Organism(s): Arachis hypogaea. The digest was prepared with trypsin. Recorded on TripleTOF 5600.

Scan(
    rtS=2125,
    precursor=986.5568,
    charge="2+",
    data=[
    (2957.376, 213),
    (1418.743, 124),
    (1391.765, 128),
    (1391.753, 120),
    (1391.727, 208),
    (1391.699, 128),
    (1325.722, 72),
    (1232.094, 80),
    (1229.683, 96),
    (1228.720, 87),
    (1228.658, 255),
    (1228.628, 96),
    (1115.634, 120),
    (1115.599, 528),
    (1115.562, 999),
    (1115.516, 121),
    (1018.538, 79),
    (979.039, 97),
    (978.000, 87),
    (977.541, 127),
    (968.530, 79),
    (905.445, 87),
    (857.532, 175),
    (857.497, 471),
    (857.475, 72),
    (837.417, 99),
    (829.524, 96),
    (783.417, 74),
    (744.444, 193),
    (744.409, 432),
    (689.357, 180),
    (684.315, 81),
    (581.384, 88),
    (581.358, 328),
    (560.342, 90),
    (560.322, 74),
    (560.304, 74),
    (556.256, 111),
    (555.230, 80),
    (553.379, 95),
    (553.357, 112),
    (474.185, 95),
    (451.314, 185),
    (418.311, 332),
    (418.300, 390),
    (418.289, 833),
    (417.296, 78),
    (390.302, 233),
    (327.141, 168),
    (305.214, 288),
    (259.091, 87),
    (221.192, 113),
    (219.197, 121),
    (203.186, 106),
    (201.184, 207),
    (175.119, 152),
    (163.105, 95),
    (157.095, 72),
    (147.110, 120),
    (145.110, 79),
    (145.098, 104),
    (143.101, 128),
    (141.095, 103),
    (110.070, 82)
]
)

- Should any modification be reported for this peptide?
  Yes, it carries an iTRAQ 8-plex tag on the N-terminus.

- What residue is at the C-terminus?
  Arginine, R.

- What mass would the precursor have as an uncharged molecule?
  Neutral mass: 1971.099 Da; formula: (m/z − 1.00728) × 2.

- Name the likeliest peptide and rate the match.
  (itraq8)-IYYLPLSEEQVSAR, probability 99%

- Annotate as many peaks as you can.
  1115.562 y10 | 857.497 b4 | 744.409 b3 | 418.300 b1 | 581.358 b2 | 305.214 whole tag | 1228.658 y11 | 390.302 a1 | 1391.727 y12 | 689.357 y6 | 175.119 y1 | 977.541 parent-H2O 2+ | 553.357 a2 | 474.185 internal SEEQ | 905.445 y8 | 560.322 y5